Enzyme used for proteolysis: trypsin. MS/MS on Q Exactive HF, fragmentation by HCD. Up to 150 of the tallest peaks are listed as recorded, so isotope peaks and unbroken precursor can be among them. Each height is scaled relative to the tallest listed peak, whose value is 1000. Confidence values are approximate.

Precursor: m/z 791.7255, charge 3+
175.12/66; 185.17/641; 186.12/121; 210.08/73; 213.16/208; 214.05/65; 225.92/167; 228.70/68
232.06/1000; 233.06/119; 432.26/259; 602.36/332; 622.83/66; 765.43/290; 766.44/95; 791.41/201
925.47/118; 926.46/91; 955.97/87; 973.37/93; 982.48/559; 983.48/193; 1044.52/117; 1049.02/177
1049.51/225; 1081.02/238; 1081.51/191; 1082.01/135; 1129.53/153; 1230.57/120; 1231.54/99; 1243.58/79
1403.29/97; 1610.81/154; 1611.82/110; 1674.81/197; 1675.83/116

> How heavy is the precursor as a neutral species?
Take the m/z, subtract 1.00728, multiply what remains by 3, and you get 2372.155 Da.

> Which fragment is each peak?
y_1 = 175.12 | y_4 = 432.26 | y_6 = 602.36 | y_7 = 765.43 | y_8 = 925.47 | y_9 = 982.48 | y_10 = 1129.53 | y_11 = 1230.57 | y_15 = 1674.81 | y_20++ = 1081.02 | b_2 = 213.16 | b_10 = 1044.52 | b_12++ = 622.83 | y_15-CH4SO = 1610.81 | a_2 = 185.17 | int(GK) = 186.12 | y_7 M+1 = 766.44 | y_9 M+1 = 983.48 | y_20++ M+1 = 1081.51 | y_20++ M+2 = 1082.01 | y_15-CH4SO M+1 = 1611.82 | y_15 M+1 = 1675.83

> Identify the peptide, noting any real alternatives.
VLGEDGKPFTVTM[+15.9949]GC[+57.0215]YGIGVTR, high, 99%

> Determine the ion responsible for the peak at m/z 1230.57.
The signal at m/z 1230.57 is annotated y_11: the last 11 residues (TMGCYGIGVTR), charge 1+.

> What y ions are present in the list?
y1, y4, y6, y7, y8, y9, y10, y11, y15 and y20.

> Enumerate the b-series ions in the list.
b2, b10 and b12.

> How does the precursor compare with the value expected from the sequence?
The calculated m/z comes out at 791.7241, for an error of +1.8 ppm.